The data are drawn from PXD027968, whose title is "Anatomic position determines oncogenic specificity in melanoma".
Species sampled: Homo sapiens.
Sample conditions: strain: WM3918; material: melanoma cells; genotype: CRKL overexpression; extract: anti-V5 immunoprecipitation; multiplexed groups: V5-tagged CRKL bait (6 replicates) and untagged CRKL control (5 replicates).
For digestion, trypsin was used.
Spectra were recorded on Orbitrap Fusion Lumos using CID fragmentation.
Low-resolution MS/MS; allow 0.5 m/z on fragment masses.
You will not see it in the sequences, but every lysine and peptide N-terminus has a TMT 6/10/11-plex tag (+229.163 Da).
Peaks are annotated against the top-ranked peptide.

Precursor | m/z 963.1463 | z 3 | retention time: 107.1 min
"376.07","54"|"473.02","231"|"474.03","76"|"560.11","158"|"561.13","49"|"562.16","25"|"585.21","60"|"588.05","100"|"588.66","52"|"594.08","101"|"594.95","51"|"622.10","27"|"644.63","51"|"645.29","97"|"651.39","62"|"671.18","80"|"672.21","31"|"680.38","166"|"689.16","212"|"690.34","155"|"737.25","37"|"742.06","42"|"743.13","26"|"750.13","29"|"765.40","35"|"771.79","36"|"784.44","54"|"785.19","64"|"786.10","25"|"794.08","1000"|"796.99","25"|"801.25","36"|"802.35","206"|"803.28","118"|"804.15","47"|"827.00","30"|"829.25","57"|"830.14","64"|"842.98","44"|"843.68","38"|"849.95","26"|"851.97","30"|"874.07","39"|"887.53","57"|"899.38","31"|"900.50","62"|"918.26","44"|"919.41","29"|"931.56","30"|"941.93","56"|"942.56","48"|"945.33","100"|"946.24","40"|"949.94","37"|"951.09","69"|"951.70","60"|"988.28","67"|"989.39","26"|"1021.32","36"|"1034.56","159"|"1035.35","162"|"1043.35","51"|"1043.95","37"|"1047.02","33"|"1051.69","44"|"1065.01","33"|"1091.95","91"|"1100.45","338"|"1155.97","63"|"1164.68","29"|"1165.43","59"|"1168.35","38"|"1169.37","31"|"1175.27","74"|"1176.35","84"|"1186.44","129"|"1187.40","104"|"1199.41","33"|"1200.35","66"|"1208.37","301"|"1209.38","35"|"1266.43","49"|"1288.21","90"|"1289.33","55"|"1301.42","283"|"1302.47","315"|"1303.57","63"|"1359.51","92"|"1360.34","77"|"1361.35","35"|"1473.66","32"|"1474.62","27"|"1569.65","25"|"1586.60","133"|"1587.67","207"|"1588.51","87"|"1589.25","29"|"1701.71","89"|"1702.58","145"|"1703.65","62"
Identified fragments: [(376.07, "y1"), (473.02, "y2"), (560.11, "y3"), (689.16, "y4"), (802.35, "y5"), (988.28, "y6"), (1186.44, "y8"), (594.08, "y8(2+)"), (1301.42, "y9"), (918.26, "b6"), (1175.27, "b8"), (588.05, "b8(2+)"), (1288.21, "b9"), (1359.51, "b10"), (680.38, "b10(2+)"), (737.25, "b11(2+)"), (1586.60, "b12"), (794.08, "b12(2+)"), (1701.71, "b13"), (1100.45, "b17(2+)"), (1208.37, "b19(2+)"), (1034.56, "b16-H2O(2+) or y16-NH3(2+)"), (919.41, "b6 isotope"), (989.39, "y6 isotope"), (1187.40, "y8 isotope"), (1289.33, "b9 isotope"), (1360.34, "b10 isotope")]
Rank 1: DEDDVDQELANIDPTWIESPK
Confidence in the match: 0.99
Runners-up: -
Modifications: only the fixed ones
Theoretical neutral mass: 2886.4177 Da
Matched intensity: 50%
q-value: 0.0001
Organism: Homo sapiens
Observed mass: 2886.417 Da
Stretches of unproven order: D1-D6, Q7-E8, P14-T15